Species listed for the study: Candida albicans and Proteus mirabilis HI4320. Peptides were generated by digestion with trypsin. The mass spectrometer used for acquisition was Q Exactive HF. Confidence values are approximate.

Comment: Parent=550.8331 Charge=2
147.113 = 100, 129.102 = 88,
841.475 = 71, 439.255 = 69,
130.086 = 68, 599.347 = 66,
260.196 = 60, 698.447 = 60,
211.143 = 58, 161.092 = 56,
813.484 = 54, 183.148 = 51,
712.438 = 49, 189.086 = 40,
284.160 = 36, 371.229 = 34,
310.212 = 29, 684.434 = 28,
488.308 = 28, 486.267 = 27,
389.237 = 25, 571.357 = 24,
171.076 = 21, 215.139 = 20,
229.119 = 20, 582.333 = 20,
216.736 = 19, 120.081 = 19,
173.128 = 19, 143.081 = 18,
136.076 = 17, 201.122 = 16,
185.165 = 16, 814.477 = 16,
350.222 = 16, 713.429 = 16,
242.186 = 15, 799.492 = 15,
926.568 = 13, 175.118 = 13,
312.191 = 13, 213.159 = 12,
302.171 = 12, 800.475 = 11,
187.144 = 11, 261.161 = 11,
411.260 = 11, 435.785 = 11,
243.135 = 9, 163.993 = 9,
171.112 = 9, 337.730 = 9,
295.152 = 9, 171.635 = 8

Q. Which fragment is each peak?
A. 147.11 y1 +K, 260.20 y2 +L, 389.24 y3 +E, 488.31 y4 +V, 698.45 y6 +PL, 799.49 y7 +T, 189.09 b2 +TS, 302.17 b3 +L, 129.10 y1-18, 130.09 y1-17, 242.19 y2-18, 371.23 y3-18, 171.08 b2-18, 284.16 b3-18, 161.09 a2, 173.13 SL-28 internal, 183.15 PL-28 internal, 185.17 LV-28 internal, 187.14 LT-28 internal, 201.12 SL internal, 211.14 PL internal, 213.16 LV internal, 215.14 LT internal, 229.12 VE internal, 243.14 EL internal, 310.21 PLV internal, 312.19 LTP internal, 411.26 TPLV internal, 439.26 PLVE internal

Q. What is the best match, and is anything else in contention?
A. TSLTPLVELK
How sure: very high

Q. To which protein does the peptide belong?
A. Spermidine/putrescine import ATP-binding protein PotA (potA, B4EYI2, Proteus mirabilis), residues 5 to 14.